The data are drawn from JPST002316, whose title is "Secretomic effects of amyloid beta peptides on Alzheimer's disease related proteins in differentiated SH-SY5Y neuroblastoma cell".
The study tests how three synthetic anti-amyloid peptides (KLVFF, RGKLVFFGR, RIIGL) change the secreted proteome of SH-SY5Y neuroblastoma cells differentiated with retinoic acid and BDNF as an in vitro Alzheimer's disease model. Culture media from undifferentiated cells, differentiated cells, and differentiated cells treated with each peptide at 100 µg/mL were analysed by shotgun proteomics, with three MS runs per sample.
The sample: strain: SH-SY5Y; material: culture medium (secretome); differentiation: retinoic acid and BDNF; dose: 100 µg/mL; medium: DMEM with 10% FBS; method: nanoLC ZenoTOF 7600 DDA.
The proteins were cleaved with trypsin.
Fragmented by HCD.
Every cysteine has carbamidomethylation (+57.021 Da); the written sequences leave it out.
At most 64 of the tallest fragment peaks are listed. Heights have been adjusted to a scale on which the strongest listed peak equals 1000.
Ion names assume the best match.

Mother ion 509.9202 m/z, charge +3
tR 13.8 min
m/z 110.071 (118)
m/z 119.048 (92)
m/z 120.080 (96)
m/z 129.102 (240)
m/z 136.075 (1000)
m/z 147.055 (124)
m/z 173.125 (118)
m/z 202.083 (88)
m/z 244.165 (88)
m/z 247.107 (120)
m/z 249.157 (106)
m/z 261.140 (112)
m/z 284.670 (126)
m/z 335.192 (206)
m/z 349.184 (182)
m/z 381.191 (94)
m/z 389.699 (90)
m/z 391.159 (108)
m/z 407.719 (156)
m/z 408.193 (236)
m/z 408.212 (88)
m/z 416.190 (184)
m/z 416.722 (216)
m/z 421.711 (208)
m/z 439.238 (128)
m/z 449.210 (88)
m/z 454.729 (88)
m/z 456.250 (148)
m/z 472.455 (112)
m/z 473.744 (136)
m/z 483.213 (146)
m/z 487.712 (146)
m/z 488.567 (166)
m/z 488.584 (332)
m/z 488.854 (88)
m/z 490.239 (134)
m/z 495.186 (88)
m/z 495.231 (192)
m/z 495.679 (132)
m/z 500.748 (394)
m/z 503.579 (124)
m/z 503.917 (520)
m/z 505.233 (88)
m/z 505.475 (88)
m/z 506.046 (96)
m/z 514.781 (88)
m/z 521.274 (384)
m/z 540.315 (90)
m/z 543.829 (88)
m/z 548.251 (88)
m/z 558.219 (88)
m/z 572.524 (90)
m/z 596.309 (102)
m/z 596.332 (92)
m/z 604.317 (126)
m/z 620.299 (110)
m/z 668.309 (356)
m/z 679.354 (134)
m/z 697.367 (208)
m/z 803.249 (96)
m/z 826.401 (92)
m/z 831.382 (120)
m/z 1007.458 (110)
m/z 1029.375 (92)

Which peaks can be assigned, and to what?
129.102 [y(1)-H2O], 136.075 [immonium Y], 261.140 [y(4) 2+], 349.184 [b(5) 2+], 391.159 [y(3)-NH3], 408.193 [y(3)], 416.190 [y(6) 2+], 421.711 [b(6)-H2O 2+], 488.584 [precursor-CH4SO 3+], 495.231 [b(7)-H2O 2+], 503.917 [precursor-H2O 3+], 521.274 [y(4)], 548.251 [y(8) 2+], 596.309 [b(4)], 668.309 [y(5)], 679.354 [b(5)-H2O], 697.367 [b(5)], 831.382 [y(6)], 1007.458 [b(7)]

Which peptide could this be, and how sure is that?
IRYYTYM(ox)IM(ox)NK
Reliability: near certain